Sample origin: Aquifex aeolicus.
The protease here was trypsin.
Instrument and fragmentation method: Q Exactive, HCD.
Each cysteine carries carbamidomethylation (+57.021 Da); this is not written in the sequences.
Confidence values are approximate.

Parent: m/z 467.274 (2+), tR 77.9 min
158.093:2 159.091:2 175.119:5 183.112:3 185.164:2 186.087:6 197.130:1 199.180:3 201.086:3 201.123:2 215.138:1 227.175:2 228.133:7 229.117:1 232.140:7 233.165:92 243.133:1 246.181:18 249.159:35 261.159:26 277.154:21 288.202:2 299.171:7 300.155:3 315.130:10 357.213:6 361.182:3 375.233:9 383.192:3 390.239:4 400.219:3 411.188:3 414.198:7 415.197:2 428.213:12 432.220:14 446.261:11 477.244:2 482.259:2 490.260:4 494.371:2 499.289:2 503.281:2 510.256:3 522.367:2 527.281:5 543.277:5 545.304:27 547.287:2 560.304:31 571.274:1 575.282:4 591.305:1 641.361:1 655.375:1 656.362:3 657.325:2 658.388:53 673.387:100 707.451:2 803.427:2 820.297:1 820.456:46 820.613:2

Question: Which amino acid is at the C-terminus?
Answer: Residue: lysine (K).

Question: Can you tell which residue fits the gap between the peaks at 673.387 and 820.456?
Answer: The observed gap, 147.069, agrees with the residue mass of phenylalanine (F), 147.068.

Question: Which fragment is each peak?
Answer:
246.181	y2 +VK
446.261	y4 +AE
560.304	y5 +N
673.387	y6 +L
820.456	y7 +F
261.159	b2 +LF
357.213	y3-H2O
543.277	y5-NH3
655.375	y6-H2O
656.362	y6-NH3
803.427	y7-NH3
233.165	a2
158.093	NA-CO internal
186.087	NA internal
201.086	AE internal
201.123	EV-CO internal
228.133	LN internal
229.117	EV internal
299.171	LNA internal
300.155	AEV internal
315.130	NAE internal
414.198	NAEV internal
428.213	LNAE internal

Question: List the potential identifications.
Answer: LFLNAEVK, probability 0.99
Probably co-isolated: IYLLAEGR/2 at m/z 467.77, with y1 175.119, y2 232.140, b2 277.154, y3 361.182, b3 390.239, y4 432.220, y5 545.304, y6 658.388